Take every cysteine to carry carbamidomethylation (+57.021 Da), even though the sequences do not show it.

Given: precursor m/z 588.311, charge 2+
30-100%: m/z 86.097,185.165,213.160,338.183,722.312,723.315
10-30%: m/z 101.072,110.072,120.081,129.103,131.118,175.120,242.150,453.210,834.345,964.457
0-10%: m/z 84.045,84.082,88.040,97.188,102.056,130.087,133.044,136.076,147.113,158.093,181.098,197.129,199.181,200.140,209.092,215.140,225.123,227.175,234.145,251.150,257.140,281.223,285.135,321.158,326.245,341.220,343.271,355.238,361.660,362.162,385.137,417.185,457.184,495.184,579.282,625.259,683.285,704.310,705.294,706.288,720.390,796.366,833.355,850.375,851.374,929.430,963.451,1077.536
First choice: VLLQPGDDYR [99%]
Modified residues: none
Molecular formula: C52H82N14O17
Explained intensity: 61%
Bond coverage: 7 of 9
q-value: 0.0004
Stretches of unproven order: V1-L2, G6-D7
Explained peaks: 175.120 -> y1, 338.183 -> y2, 453.210 -> y3, 625.259 -> y5, 722.312 -> y6, 361.660 -> y6^2, 850.375 -> y7, 963.451 -> y8, 213.160 -> b2, 326.245 -> b3, 158.093 -> y1-NH3, 321.158 -> y2-NH3, 185.165 -> a2, 199.181 -> int LL-CO, 227.175 -> int LL, 242.150 -> int LQ, 355.238 -> int LLQ, 385.137 -> int PGDD, 84.045 -> Q-NH3 immonium, 86.097 -> L/I immonium, 88.040 -> D immonium, 101.072 -> Q immonium, 136.076 -> Y immonium

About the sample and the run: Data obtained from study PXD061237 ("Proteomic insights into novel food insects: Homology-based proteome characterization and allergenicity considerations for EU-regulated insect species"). Sample conditions: material: dried whole insect powder. The digesting enzyme was trypsin. The peptides were measured on Q Exactive HF.